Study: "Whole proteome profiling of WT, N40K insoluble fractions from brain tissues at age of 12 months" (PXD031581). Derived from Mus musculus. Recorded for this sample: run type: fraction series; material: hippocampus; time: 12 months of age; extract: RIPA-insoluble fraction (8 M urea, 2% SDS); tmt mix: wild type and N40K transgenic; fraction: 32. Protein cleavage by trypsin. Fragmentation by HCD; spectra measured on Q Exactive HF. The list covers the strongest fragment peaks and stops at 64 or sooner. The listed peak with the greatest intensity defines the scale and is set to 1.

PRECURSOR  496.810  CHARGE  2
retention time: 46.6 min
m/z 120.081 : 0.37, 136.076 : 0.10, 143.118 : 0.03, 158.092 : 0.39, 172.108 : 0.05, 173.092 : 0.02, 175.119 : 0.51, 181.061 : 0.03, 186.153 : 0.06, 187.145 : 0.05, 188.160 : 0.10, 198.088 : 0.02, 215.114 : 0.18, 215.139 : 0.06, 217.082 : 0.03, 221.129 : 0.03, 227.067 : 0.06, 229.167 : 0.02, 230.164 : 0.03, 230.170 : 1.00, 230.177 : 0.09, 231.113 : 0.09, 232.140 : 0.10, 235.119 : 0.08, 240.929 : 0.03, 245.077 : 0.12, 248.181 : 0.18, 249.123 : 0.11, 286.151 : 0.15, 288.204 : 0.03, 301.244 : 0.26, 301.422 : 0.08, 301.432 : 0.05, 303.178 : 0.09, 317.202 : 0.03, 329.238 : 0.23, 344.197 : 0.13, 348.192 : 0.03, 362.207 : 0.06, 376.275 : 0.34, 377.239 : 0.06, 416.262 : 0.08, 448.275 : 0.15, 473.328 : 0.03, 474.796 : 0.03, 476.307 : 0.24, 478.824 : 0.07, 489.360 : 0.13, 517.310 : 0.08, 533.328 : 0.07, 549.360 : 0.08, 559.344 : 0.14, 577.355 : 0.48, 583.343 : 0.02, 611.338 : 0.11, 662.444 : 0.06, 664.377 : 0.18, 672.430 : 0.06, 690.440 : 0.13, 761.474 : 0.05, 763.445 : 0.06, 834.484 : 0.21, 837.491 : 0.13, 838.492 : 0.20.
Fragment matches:
175.119 → y1
232.140 → y2
303.178 → y3
416.262 → y4
517.310 → y5
664.377 → y6
329.238 → b1
476.307 → b2
577.355 → b3
690.440 → b4
761.474 → b5
158.092 → y1-NH3
215.114 → y2-NH3
286.151 → y3-NH3
559.344 → b3-H2O
672.430 → b4-H2O
301.244 → a1
549.360 → a3
662.444 → a4
187.145 → internal TL-CO
215.139 → internal TL
221.129 → internal FT-CO
231.113 → internal FT-H2O
249.123 → internal FT
344.197 → internal FTL-H2O
362.207 → internal FTL
120.081 → F immonium
230.170 → cleaved tag
Possible peptides:
#1 [TMT6plex]-VFTLAGR (0.99)
Theoretical neutral mass: 991.6018 Da
Bonds covered: 6 of 6
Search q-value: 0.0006
Protein match: L-fucose kinase (Fcsk, Q7TMC8)
Organism: Mus musculus
Precursor neutral mass: 991.605 Da